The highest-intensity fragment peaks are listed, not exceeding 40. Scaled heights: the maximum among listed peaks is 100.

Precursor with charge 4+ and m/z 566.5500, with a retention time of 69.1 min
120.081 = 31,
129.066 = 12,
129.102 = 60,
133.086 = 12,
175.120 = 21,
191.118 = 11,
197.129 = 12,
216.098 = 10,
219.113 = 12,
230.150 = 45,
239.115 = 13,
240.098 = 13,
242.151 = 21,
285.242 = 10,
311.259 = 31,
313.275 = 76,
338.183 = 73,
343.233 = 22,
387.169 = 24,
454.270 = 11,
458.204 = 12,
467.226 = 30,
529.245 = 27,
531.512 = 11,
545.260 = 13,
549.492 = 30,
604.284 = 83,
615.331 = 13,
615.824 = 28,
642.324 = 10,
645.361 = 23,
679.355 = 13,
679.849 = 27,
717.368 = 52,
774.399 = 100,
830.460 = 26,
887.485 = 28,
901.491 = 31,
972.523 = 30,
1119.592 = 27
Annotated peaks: 120.08: imm(F) | 175.12: y1 | 191.12: internal FA-CO | 216.10: internal SQ | 219.11: internal FA | 230.15: b2 | 242.15: internal IQ | 338.18: y2 | 343.23: b3 | 467.23: y3 | 604.28: y4 | 615.33: y10-H2O 2+ | 615.82: y10-NH3 2+ | 645.36: b6 | 679.36: y11-H2O 2+ | 679.85: y11-NH3 2+ | 717.37: y5 | 774.40: b7 | 830.46: y6 | 887.49: b8 | 901.49: y7 | 972.52: y8 | 1119.59: y9
Assignment: TKLSSQEIQQFAALLHEYR picked at isotope +1
Probability: 60%
Could also be: TKLSSQEIQQ(+0.98)FAALLHEYR, 15%; TKLSSQEIQ(+0.98)QFAALLHEYR, 15%
Protein: Cerebral cavernous malformations 2 protein (CCM2, Q9BSQ5) | Residues: 308-326 | Organism: Homo sapiens

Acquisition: Taxonomy: Homo sapiens. The proteins had been digested by trypsin. Fragmentation = HCD.